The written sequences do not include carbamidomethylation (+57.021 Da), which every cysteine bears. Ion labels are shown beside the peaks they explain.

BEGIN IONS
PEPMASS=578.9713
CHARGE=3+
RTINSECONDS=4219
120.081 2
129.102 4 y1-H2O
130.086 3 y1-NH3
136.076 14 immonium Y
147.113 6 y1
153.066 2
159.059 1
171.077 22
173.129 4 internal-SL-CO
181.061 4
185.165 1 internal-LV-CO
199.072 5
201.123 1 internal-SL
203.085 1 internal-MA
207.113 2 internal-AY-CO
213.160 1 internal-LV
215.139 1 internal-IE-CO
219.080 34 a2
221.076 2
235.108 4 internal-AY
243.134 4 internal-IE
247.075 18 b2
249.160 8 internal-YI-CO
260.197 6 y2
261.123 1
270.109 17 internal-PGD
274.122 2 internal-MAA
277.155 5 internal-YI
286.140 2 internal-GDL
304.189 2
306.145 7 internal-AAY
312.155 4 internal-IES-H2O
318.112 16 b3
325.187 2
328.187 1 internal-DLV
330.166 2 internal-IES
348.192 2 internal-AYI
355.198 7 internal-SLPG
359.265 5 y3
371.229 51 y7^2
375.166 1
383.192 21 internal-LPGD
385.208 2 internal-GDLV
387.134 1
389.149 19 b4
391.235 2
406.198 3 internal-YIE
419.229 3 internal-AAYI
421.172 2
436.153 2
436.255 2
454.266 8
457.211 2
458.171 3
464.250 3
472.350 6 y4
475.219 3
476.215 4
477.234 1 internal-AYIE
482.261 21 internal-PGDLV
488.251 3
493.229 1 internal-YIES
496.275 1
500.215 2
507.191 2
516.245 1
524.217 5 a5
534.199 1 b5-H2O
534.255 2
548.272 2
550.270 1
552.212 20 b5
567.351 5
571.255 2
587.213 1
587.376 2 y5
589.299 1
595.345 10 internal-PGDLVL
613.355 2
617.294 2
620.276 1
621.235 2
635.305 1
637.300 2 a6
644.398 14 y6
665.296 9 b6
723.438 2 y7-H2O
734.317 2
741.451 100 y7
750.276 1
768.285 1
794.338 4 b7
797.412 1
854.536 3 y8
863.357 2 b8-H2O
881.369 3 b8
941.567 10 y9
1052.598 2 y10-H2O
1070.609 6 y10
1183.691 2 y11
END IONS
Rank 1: DMAAYIESLPGDLVLK, very strong
Modifications: none
Calculated mass: 1733.8910 Da
Mass error: +0.6 ppm
Backbone bonds with an ion: 14 of 15
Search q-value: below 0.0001
Source protein: C-type cytochrome (H16_A1121, Q0KCK9)
Residues: 116-131
Observed mass: 1733.892 Da
Residues the ladder does not order: D1-M2

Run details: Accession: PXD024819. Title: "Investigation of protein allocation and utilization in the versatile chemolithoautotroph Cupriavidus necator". Species: Cupriavidus necator H16. Sample details: strain: H16 (DSM 428); genome: GCA_000009285.2; material: whole cells; setting: chemostat steady state; medium: minimal medium, ammonium limitation (fructose carbon source); dilution rate: 0.25 per hour. The proteins had been digested by trypsin. Recorded with HCD fragmentation (instrument: Q Exactive HF).